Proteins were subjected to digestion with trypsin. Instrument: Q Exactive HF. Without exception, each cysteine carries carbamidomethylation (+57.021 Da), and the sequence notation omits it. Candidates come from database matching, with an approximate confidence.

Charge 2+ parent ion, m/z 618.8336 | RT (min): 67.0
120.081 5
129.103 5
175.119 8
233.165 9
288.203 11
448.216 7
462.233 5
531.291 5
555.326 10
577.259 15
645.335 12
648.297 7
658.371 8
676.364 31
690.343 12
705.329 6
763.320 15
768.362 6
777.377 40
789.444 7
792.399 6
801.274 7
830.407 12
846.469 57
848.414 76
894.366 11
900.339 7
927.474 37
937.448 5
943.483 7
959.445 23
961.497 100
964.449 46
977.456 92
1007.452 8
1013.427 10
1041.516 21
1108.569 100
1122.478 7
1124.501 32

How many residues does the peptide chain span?
Number of residues: 11.

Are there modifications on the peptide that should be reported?
Yep: deamidation on N3.

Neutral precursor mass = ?
Mass (neutral) 1235.653 Da, computed as (m/z − 1.00728) × 2.

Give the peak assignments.
y1+ +R = 175.119 | y4+ +SAE = 462.233 | y6+ +TL = 676.364 | y7+ +I = 789.444 | y8+ +G = 846.469 | y9+ +N[+0.9840] = 961.497 | y10+ +F = 1108.569 | b4+ = 448.216 | y9-H2O+ = 943.483 | imm. F = 120.081

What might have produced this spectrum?
1. KFN[+0.9840]GITLSAER, high

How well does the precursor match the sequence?
Against the calculated m/z of 618.8328, the error is +1.3 ppm.

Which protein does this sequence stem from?
60S ribosomal protein L28, putative (BN1205_026150, A0A0F7UWV9, Toxoplasma gondii), residues 20 to 30 (shared; other genes: 1).